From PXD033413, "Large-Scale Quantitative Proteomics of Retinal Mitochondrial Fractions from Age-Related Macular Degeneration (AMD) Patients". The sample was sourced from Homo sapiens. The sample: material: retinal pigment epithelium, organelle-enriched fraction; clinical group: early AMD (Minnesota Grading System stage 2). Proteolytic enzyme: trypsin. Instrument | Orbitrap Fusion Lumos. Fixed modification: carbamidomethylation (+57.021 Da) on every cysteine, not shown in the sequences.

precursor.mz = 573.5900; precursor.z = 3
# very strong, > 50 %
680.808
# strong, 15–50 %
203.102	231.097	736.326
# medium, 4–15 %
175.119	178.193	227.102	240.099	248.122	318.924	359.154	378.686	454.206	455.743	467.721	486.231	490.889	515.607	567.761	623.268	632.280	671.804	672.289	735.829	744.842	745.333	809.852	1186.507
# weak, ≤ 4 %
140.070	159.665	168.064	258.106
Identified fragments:
y1 175.12
a2 203.10
int PE 227.10
b2 231.10
b3 359.15
y12^3 454.21
y8^2 467.72
y10^2 567.76
y11^2 632.28
y12-H2O^2 671.80
y12-NH3^2 672.29
y12^2 680.81
y13-H2O^2 735.83
y13-NH3^2 736.33
y13^2 744.84
Candidate sequences:
1. TEQPEAESSQADRDR	90%
Modifications: none
Molecular formula: C66H107N23O31
Precursor mass error: -1.3 ppm
Intensity explained: 72%
Bond coverage: 6 of 14
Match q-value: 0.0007
From protein: Ankyrin-1 (ANK1, P16157)
Organism: Homo sapiens
Measured neutral mass: 1717.748 Da
Specificity: one end was not made by the enzyme
Residues whose order the peaks leave open: T1-E2, A6-E7, S8-D14